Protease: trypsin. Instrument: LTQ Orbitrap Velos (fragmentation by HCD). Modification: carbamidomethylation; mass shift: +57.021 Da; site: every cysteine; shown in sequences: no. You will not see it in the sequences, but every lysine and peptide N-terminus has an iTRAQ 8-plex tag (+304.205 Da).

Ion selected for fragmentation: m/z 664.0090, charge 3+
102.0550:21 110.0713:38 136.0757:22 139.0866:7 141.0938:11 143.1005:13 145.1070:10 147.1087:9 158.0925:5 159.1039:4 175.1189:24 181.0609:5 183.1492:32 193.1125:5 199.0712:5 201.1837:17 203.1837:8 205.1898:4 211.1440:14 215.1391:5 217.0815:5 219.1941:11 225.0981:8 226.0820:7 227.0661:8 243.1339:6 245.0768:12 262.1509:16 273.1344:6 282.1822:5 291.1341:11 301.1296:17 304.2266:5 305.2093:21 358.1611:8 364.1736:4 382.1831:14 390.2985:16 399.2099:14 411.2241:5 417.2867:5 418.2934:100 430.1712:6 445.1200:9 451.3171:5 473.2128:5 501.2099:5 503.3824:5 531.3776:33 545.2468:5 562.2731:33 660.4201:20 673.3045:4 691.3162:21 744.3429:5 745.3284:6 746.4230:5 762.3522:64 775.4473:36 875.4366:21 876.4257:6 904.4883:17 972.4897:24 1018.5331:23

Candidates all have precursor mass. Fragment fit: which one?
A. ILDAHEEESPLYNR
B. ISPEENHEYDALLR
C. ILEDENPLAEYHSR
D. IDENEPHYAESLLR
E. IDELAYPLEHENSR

C fits best.

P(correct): 0.99
Assigned peaks:
418.2934 b(1)
762.3522 y(6)
110.0713 H immonium
775.4473 b(4)
531.3776 b(2)
562.2731 y(4)
183.1492 internal-PL-CO
972.4897 y(8)
175.1189 y(1)
1018.5331 b(6)
136.0757 Y immonium
102.0550 E immonium
691.3162 y(5)
305.2093 tag ion
875.4366 y(7)
660.4201 b(3)
904.4883 b(5)
301.1296 internal-YH
262.1509 y(2)
390.2985 a(1)
211.1440 internal-PL
382.1831 y(3)-NH3
399.2099 y(3)
245.0768 internal-ED
225.0981 internal-HS
227.0661 internal-ED-H2O
358.1611 internal-LED
243.1339 internal-LE
273.1344 internal-YH-CO
745.3284 y(6)-NH3
876.4257 y(7) iso1
430.1712 internal-EYH
545.2468 y(4)-NH3
217.0815 internal-ED-CO
215.1391 internal-LE-CO
501.2099 internal-AEYH
503.3824 a(2)
744.3429 y(6)-H2O
282.1822 internal-PLA
411.2241 internal-PLAE
158.0925 y(1)-NH3
673.3045 y(5)-H2O